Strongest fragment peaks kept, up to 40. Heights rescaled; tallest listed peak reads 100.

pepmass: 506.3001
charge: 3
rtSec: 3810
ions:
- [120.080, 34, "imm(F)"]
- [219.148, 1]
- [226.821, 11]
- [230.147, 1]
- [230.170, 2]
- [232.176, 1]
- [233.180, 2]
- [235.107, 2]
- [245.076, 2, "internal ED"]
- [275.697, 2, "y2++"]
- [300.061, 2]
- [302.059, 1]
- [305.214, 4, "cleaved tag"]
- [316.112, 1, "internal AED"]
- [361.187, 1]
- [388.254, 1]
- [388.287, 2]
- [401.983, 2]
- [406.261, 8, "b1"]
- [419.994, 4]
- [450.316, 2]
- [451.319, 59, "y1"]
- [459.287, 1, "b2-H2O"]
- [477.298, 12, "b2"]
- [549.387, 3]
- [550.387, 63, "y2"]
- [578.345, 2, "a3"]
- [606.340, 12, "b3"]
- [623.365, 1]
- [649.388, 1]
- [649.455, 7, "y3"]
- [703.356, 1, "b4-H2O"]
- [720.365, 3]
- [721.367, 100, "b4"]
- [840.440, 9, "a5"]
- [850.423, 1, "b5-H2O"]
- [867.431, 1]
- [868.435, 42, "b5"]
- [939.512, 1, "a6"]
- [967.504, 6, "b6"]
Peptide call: (tmtpro)-TAEDFVVK(tmtpro)
Match confidence: very high
Modifications: a TMTpro tag on the N-terminus and a TMTpro tag on K8
Formula: C57[13C]14H115N11[15N]4O20
Monoisotopic mass: 1515.8794 Da
Mass error: -0.6 ppm
Explained intensity: 89%
Cleavages seen: 7 of 7
Protein match: D-alanine--D-alanine ligase (ddl, Q6MQ94)
Location: 198-205
Stretches of unproven order: none

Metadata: The analysed material came from Bdellovibrio bacteriovorus HD100. Experimental condition: strain: HD100 and K-12 MG1655; material: cell pellet; genotype: wild type; medium: Ca/HEPES buffer. The protein sample was treated with trypsin for digestion. Mass spectrometer used: Orbitrap Fusion Lumos.